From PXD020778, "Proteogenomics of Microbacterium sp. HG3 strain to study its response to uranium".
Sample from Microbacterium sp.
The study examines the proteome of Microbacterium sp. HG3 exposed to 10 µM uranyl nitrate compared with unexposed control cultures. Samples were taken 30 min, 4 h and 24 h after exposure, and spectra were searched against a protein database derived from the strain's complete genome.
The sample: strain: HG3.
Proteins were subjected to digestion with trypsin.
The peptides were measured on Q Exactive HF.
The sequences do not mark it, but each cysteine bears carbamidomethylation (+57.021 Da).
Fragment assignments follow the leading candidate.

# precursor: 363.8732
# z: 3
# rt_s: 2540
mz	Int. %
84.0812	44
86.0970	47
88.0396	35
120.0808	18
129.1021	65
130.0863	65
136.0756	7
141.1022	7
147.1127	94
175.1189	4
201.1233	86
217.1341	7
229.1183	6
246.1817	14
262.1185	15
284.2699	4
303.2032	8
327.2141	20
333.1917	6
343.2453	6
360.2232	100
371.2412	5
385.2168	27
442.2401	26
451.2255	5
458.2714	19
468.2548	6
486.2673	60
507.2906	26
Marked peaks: 147.1127: y1 +K, 246.1817: y2 +V, 303.2032: y3 +G, 360.2232: y4 +G, 507.2906: y5 +F, 229.1183: b2 +DL, 385.2168: b3 +R, 486.2673: b4 +T, 129.1021: y1-H2O, 130.0863: y1-NH3, 468.2548: b4-H2O, 88.0396: a1, 201.1233: a2, 458.2714: a4, 262.1185: internal FGG, 371.2412: internal LRT, 84.0812: Imm-K-NH3, 86.0970: Imm-L/I, 120.0808: Imm-F
Best hit: DLRTPFGGVK - near certain
Elemental formula: C49H80N14O14; Intensity explained: 89%; Bonds covered: 8 of 9; Measured neutral mass: 1088.598 Da